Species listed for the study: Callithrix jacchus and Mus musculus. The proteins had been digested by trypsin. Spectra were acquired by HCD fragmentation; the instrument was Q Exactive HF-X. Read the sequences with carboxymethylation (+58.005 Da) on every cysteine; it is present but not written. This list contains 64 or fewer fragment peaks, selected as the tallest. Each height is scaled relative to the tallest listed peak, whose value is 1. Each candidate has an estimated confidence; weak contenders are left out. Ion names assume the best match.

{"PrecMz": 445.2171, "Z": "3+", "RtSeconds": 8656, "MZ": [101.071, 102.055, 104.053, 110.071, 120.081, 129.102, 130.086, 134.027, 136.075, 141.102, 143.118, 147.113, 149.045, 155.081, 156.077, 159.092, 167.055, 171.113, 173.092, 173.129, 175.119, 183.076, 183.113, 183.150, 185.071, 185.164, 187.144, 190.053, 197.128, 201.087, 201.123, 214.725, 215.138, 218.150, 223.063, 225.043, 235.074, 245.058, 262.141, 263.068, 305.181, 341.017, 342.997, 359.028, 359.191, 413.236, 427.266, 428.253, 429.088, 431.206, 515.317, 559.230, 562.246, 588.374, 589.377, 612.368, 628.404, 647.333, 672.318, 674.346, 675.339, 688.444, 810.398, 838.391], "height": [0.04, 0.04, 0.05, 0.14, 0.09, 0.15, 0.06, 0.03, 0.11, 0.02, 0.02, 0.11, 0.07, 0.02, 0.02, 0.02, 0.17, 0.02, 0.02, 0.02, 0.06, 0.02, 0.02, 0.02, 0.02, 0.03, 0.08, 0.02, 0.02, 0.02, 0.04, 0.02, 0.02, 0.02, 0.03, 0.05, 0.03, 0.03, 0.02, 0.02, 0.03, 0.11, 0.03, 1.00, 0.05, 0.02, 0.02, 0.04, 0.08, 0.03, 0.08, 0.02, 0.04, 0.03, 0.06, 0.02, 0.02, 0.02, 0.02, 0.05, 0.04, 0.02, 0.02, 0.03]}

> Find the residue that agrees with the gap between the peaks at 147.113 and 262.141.
Gap of 115.028 observed, consistent with residue mass 115.027 for aspartate (D).

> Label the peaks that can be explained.
ion	m/z
y1	147.113
y2	262.141
y3	359.191
b3	431.206
b4	562.246
b6	838.391
y1-18	129.102
y1-17	130.086
a6	810.398
imm(M)	104.053
imm(H)	110.071
imm(Y)	136.075

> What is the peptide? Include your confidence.
RLCMLYHPDK
Estimated probability: 0.99
Other possibilities: -

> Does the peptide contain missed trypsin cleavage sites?
Number missed: 1, directly after R1.

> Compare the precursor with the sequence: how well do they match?
The deviation from the calculated m/z of 445.2179 is -1.8 ppm.